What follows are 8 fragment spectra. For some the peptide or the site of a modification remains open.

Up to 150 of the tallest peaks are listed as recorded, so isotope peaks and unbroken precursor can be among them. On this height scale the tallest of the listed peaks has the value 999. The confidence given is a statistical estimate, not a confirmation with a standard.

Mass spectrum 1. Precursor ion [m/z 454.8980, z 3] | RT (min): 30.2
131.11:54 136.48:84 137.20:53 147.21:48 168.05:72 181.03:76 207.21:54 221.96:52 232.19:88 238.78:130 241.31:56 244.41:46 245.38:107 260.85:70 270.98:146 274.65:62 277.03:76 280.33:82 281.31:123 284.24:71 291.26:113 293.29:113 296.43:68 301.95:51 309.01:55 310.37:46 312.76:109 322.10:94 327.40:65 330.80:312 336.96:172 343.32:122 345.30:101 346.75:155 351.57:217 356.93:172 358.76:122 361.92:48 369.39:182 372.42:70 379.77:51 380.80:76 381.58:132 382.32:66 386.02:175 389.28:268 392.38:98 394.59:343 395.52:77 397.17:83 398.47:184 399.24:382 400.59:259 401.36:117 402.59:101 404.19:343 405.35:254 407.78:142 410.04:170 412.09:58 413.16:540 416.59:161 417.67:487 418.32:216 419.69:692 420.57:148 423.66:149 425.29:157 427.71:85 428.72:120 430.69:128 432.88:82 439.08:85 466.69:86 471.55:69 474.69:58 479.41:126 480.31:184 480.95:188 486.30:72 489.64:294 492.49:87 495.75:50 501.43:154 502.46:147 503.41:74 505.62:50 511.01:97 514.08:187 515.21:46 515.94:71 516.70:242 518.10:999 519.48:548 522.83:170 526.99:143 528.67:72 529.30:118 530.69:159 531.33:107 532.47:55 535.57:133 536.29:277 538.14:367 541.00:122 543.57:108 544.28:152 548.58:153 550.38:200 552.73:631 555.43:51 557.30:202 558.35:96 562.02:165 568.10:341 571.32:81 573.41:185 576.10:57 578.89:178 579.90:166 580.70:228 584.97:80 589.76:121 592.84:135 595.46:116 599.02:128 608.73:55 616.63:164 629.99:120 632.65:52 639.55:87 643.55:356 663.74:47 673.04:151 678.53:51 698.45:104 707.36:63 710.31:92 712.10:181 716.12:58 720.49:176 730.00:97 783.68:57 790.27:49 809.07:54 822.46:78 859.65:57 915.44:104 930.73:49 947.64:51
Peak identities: no assignments
Peptide: none found

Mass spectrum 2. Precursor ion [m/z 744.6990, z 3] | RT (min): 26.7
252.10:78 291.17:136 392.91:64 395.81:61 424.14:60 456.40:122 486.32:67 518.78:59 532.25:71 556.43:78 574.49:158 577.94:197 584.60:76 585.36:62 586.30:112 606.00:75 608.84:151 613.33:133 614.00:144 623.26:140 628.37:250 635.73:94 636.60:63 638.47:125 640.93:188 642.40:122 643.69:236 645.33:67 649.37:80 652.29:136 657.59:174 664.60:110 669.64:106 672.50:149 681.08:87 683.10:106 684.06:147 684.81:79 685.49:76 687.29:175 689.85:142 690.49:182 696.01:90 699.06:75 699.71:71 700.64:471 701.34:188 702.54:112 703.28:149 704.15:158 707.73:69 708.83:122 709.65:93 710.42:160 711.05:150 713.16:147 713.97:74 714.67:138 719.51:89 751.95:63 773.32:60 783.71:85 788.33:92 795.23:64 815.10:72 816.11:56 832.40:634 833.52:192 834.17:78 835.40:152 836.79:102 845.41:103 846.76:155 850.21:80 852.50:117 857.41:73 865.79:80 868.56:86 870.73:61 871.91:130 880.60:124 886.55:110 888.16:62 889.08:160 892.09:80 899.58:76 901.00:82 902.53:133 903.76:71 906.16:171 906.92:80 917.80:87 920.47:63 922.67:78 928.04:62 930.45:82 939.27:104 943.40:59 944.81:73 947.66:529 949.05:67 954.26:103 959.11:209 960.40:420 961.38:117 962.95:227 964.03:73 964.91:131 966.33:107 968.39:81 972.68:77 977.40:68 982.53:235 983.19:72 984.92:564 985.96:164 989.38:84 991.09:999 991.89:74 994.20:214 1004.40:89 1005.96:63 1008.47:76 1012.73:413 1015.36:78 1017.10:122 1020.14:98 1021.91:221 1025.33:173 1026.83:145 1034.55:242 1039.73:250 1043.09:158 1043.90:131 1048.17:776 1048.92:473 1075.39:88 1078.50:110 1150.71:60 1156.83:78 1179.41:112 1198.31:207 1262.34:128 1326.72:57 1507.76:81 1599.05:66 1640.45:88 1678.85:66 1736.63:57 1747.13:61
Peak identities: no assignments
Peptide: no confident match

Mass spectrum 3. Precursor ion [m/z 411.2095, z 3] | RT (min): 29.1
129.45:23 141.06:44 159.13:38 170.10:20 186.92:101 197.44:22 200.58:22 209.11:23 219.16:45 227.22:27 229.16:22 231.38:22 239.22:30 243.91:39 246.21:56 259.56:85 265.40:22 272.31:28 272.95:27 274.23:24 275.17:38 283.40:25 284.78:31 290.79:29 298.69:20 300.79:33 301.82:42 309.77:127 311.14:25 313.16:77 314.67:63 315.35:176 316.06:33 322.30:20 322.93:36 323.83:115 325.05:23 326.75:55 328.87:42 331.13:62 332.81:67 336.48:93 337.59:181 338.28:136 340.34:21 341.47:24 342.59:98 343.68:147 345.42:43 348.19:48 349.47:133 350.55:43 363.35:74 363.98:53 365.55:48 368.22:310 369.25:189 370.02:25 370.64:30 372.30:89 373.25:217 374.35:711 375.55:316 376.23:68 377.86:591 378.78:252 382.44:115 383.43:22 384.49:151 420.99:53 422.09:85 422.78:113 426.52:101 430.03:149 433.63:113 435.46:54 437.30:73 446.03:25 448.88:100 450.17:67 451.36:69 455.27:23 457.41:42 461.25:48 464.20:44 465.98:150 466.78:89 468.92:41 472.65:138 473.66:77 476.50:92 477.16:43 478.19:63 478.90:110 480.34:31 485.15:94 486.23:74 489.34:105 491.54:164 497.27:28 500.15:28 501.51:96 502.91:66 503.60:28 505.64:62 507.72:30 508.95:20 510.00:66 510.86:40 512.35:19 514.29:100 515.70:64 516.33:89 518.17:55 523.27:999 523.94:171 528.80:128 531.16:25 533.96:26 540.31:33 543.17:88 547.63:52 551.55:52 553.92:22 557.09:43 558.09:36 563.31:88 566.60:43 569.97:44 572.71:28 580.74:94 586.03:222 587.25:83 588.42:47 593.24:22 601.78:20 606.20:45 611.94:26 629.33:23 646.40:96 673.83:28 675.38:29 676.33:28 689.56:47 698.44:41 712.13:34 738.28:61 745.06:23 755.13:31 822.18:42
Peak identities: no assignments
Peptide: not identified

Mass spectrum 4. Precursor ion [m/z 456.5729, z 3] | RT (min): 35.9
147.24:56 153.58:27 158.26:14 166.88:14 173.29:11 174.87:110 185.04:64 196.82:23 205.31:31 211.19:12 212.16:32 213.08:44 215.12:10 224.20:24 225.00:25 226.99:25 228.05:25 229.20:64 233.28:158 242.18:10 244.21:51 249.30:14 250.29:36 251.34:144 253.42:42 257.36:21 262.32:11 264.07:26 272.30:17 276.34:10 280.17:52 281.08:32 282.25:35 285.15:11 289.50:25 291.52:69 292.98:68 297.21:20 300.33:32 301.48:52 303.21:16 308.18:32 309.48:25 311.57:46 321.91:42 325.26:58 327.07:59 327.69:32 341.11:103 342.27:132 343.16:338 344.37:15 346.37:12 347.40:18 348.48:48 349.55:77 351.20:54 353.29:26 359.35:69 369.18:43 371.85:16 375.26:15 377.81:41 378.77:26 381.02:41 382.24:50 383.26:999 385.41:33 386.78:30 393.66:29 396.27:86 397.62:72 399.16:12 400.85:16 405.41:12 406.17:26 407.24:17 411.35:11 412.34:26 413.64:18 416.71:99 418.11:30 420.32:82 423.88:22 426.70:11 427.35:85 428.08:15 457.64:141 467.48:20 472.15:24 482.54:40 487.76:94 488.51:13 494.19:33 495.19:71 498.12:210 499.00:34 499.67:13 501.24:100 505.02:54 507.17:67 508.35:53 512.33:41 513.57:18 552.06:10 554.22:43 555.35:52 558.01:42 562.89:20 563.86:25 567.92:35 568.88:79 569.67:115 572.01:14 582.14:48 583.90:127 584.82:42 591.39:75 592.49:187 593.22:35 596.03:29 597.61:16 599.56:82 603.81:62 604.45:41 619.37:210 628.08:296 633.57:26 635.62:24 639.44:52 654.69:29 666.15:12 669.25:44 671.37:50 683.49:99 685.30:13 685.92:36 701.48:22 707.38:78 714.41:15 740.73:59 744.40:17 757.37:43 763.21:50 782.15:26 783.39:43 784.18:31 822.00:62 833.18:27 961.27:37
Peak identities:
m/z 569.67: y9++
m/z 669.25: b5
m/z 383.26: b6++
m/z 341.11: b3-H2O or y6-H2O++
Peptide: ETKFYPPTAWK
Confidence: 35%

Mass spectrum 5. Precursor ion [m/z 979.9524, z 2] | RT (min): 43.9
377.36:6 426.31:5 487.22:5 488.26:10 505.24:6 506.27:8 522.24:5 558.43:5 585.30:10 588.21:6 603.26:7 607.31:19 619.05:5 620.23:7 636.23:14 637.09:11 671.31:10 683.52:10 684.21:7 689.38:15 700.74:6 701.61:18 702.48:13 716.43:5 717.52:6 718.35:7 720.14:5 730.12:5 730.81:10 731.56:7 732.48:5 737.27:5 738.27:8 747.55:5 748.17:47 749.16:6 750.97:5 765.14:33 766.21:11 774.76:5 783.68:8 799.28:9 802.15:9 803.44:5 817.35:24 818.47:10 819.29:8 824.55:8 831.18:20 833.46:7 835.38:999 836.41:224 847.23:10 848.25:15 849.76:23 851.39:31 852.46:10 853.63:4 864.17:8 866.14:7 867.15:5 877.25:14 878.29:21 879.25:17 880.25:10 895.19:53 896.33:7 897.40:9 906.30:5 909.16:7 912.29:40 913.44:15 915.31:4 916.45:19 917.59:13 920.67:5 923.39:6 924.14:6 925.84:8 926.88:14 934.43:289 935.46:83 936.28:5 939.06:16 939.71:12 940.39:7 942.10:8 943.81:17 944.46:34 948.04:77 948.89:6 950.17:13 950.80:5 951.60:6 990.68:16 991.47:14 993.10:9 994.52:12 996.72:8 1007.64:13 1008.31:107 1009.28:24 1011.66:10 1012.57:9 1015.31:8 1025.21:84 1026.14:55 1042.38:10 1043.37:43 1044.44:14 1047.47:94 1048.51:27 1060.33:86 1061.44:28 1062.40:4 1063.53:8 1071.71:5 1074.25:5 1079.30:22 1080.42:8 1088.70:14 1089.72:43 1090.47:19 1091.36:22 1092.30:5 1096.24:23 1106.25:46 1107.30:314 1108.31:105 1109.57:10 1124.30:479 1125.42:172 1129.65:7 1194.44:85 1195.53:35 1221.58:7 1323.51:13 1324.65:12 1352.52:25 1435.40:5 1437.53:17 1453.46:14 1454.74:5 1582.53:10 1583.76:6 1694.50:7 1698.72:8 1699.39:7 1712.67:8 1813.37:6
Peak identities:
m/z 835.38: y7
m/z 934.43: y8
m/z 1047.47: y9
m/z 1194.44: y10
m/z 849.76: y14++
m/z 765.14: b6
m/z 912.29: b7
m/z 1025.21: b8
m/z 1124.30: b9
m/z 1352.52: b11
m/z 817.35: y7-H2O
m/z 748.17: b6-NH3
m/z 895.19: b7-NH3
m/z 1008.31: b8-NH3
m/z 1106.25: b9-H2O
m/z 1107.30: b9-NH3
m/z 749.16: b6-NH3 iso1
m/z 766.21: b6 iso1
m/z 818.47: y7-H2O iso1
m/z 836.41: y7 iso1
m/z 896.33: b7-NH3 iso1
m/z 913.44: b7 iso1
m/z 935.46: y8 iso1
m/z 1009.28: b8-NH3 iso1
m/z 1026.14: b8 iso1
m/z 1048.51: y9 iso1
m/z 1108.31: b9-NH3 iso1
m/z 1125.42: b9 iso1
m/z 1195.53: y10 iso1
Peptide: LM(ox)M(ox)NNEFIVPMTEETK
Confidence: 99%

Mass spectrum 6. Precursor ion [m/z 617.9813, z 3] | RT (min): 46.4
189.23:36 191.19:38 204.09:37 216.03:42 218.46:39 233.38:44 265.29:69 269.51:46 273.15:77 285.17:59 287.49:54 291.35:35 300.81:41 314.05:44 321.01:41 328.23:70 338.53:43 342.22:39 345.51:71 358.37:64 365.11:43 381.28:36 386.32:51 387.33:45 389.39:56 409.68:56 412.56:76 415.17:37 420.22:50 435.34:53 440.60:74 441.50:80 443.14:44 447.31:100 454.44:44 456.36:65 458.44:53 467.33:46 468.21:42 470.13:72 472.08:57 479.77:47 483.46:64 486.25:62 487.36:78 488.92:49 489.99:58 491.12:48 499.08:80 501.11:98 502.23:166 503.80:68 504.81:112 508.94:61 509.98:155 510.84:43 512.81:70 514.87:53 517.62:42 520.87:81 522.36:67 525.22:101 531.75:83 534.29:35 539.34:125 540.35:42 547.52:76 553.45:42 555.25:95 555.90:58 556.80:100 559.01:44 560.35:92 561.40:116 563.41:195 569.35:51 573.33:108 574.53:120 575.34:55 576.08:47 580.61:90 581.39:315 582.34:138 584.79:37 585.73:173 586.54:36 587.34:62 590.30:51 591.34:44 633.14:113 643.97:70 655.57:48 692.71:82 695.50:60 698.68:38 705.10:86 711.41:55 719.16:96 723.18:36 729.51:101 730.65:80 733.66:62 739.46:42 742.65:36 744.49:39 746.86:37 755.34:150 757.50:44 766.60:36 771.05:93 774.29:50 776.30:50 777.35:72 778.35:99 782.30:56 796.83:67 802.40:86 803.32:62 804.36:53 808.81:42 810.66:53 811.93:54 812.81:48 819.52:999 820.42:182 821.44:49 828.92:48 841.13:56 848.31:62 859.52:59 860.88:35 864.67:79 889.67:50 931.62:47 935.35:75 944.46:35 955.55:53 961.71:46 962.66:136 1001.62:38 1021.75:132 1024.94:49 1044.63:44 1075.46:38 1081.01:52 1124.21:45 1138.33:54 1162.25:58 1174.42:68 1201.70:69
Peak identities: no assignments
Peptide: no reliable match

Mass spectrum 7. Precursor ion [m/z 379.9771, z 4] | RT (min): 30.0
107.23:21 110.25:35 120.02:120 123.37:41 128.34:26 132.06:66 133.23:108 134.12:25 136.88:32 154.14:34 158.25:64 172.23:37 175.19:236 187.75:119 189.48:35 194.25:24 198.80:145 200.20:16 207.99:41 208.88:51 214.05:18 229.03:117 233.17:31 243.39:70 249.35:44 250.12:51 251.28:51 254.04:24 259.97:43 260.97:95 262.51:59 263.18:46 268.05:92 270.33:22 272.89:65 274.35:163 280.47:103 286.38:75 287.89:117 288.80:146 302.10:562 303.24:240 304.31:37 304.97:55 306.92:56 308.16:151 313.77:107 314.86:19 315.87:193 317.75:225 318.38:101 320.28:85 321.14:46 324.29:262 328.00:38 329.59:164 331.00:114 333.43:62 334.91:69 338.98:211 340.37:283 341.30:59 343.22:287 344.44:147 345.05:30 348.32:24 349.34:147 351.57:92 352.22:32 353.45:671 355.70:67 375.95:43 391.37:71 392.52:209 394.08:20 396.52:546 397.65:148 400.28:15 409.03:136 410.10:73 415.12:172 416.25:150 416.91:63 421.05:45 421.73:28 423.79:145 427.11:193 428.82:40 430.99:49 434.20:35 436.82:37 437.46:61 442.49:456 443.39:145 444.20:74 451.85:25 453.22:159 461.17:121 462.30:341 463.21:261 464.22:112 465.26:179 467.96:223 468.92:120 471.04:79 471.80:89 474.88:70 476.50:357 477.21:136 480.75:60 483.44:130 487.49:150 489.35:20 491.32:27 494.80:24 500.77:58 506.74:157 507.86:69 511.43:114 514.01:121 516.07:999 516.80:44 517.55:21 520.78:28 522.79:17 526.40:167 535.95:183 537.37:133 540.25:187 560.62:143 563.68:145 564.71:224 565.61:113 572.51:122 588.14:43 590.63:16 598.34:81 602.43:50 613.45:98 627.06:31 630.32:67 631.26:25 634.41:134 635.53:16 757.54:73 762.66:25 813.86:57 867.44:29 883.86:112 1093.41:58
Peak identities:
m/z 175.19: y1
m/z 187.75: y3++
m/z 487.49: y4
m/z 634.41: y5
m/z 343.22: b6++
m/z 442.49: b8++
m/z 516.07: b9++
m/z 572.51: b10++
m/z 120.02: imm(F)
m/z 635.53: y5 iso1
Peptide: KFSGKHVVFIAQR
Confidence: 85%

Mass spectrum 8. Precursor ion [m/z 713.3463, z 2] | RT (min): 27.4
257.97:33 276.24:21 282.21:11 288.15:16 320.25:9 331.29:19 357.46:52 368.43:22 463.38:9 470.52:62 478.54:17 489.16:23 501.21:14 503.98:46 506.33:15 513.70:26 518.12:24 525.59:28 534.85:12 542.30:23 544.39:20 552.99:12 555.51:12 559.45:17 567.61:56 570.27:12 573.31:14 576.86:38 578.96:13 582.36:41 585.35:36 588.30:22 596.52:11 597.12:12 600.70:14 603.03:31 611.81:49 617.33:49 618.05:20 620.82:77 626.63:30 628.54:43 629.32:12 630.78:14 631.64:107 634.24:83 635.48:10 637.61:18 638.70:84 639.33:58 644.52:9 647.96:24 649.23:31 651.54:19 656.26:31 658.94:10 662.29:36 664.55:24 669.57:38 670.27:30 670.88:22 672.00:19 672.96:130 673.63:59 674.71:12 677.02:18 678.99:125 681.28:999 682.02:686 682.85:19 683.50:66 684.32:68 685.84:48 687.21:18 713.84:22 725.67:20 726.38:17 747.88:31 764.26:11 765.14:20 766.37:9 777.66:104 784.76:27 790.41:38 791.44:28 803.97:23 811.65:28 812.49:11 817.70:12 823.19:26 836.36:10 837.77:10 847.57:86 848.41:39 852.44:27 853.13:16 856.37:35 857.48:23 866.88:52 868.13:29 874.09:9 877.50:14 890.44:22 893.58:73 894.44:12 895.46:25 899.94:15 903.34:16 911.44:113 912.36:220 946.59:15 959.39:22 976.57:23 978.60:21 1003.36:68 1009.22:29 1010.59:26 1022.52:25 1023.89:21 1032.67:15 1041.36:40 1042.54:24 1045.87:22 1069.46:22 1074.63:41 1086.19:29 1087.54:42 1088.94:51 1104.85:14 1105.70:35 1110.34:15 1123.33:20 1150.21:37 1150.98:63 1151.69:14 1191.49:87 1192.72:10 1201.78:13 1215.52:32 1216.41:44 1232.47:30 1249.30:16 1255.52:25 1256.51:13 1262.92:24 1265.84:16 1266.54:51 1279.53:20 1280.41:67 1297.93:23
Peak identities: no assignments
Peptide: unidentified

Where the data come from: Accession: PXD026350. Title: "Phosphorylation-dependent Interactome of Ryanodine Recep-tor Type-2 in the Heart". Source organism: Mus musculus. Recorded for this sample: material: heart ventricle lysate. The protease here was trypsin. Fragmentation was carried out by CID, with LTQ Orbitrap Discovery as the instrument. Expect fragment mass errors of up to 0.5 m/z.